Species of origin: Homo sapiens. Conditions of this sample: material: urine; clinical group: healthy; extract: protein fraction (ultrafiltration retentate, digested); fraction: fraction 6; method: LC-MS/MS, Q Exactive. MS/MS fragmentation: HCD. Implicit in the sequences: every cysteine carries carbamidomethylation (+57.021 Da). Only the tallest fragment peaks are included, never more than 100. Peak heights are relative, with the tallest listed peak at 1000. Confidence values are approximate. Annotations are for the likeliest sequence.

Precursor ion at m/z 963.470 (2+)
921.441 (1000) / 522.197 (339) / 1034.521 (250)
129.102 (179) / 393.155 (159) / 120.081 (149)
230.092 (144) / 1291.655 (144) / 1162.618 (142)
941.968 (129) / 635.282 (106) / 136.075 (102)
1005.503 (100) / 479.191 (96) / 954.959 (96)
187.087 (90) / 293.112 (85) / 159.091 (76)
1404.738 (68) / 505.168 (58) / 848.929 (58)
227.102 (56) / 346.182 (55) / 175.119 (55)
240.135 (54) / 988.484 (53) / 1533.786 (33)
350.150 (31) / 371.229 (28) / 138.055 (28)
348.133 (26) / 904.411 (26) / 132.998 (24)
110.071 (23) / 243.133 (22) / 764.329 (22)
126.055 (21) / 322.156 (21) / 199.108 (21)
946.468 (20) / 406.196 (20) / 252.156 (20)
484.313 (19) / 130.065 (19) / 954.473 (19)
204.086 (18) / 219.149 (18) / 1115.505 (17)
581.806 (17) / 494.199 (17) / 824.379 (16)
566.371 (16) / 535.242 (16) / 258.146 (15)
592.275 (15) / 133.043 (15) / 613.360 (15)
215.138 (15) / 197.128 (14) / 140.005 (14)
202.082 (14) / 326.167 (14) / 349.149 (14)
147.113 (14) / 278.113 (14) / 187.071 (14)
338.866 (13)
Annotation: 175.119 y1 +R, 346.182 y3 +NG, 824.379 y7, 921.441 y8 +P, 1034.521 y9 +I, 1162.618 y10 +K, 581.806 y10++, 1291.655 y11 +E, 1404.738 y12 +I, 1533.786 y13 +E, 848.929 y14++ +Y, 230.092 b1 +[+43.0058]-W, 393.155 b2 +Y, 522.197 b3 +E, 635.282 b4 +I, 764.329 b5 +E, 1005.503 b7 +KI, 904.411 y8-NH3, 988.484 b7-NH3, 494.199 a3, 954.473 precursor-H2O++, 954.959 precursor-NH3++, 199.108 int(PT), 215.138 int(EI-CO), 240.135 int(EK-H2O), 243.133 int(EI), 258.146 int(EK), 293.112 int(YE), 371.229 int(IEK), 406.196 int(YEI), 484.313 int(IEKI), 535.242 int(YEIE), 120.081 imm(F), 136.075 imm(Y), 159.091 imm(W)
Rank 1: [+43.0058]-WYEIEKIPTTFENGR [confident, 99%]
Chemical formula: C88H128N22O27; Calculated monoisotopic mass: 1924.9319 Da; Intensity explained: 77%; Bond coverage: 10 of 14; From protein: Apolipoprotein D (APOD, P05090); Species: Homo sapiens; Stretches of unproven order: T9-E12, N13-G14